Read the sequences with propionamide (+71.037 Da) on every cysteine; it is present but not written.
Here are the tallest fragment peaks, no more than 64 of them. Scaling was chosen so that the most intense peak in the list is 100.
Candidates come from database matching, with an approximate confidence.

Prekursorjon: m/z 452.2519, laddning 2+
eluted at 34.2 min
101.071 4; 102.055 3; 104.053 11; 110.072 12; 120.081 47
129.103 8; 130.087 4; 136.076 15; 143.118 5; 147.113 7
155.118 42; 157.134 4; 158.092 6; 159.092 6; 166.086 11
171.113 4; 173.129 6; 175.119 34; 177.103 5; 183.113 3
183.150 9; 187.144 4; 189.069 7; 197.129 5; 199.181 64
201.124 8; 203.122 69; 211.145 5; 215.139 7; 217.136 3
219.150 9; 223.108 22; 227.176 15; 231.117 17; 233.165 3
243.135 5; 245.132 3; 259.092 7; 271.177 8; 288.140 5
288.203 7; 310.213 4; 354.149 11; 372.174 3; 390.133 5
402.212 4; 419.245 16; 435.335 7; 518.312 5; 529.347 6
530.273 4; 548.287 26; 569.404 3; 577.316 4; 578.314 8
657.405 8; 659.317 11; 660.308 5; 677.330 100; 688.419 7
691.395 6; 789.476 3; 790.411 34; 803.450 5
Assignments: 175.12 y1 +R, 288.20 y2 +L, 419.25 y3 +M, 548.29 y4 +E, 677.33 y5 +E, 790.41 y6 +L, 227.18 b2 +LL, 158.09 y1-17, 271.18 y2-17, 530.27 y4-18, 659.32 y5-18, 660.31 y5-17, 199.18 a2, 215.14 LE-28 internal, 217.14 ML-28 internal, 243.14 LE internal, 245.13 ML internal, 259.09 EE internal, 390.13 EEM internal, 102.06 imm. E, 104.05 imm. M
Leading candidate: LLEEMLR (45%) or ILEEMIR (45%) or IIEELMR (5%)
Precursor neutral mass: 902.489 Da

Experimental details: The proteins underwent trypsin digestion. Mass spectrometer used: Q Exactive.